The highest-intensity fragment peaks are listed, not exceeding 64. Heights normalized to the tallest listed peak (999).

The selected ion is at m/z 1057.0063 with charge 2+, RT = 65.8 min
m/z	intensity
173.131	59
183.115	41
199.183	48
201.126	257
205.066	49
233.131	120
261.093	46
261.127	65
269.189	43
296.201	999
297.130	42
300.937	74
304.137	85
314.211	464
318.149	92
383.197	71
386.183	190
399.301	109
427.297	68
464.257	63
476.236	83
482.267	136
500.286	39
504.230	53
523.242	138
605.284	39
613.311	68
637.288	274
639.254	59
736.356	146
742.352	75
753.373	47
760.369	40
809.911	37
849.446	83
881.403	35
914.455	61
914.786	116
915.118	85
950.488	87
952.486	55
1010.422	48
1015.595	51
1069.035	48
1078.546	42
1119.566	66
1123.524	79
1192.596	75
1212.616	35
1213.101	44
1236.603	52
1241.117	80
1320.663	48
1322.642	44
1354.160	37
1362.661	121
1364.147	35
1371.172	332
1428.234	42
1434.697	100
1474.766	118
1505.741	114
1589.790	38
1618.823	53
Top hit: M(ox)GVGYDPADVDNFLDDIIK, 60%
Precursor neutral mass: 2111.998 Da
Labelled peaks: 1474.766 -> y13 | 304.137 -> b3 | 639.254 -> b6 | 205.066 -> b2 | 1589.790 -> y14

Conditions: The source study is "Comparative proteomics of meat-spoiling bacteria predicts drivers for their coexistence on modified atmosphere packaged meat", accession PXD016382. Enzyme used for proteolysis: trypsin. MS/MS on Q Exactive HF-X, fragmentation by HCD.